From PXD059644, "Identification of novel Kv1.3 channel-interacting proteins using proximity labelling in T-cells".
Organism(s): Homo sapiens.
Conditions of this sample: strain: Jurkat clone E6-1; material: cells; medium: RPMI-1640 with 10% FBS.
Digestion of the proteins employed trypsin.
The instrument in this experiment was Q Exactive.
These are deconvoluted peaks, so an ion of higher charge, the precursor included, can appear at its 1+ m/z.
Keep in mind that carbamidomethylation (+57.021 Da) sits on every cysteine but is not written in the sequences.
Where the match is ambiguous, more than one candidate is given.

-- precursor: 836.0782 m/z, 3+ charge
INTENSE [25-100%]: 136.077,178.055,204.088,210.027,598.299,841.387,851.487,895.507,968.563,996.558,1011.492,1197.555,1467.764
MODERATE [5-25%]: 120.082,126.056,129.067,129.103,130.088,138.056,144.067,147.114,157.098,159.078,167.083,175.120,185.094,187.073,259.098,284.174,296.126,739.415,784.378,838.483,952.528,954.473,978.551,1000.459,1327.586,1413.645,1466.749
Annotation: 147.114 is y1+ +K; 284.174 is y2+ +H; 598.299 is y5+ +GQE; 841.387 is y8+ +GAD; 954.473 is y9+ +L; 1011.492 is y10+ +G; 1197.555 is y12+ +GE; 1413.645 is y14+ +SE; 739.415 is b7+; 838.483 is b8+ +V; 895.507 is b9+ +G; 996.558 is b10+ +T; 129.103 is y1-H2O+; 130.088 is y1-NH3+; 978.551 is b10-H2O+; 968.563 is a10+
Putative peptide: GIREPVSVGTPSEGEGLGADGQEHK
Posterior probability: 99%
Also possible: none close
Mods: none
Calculated monoisotopic mass: 2505.2096 Da
Precursor mass error: +1.3 ppm
Share of listed intensity explained: 42%
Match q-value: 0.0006
Source protein: SURP and G-patch domain-containing protein 2 (SUGP2, Q8IX01)
Protein's organism: Homo sapiens
Precursor neutral mass: 2505.213 Da
Order taken from the database: G1-S7, S12-E13, G14-E15, G18-D20, G21-E23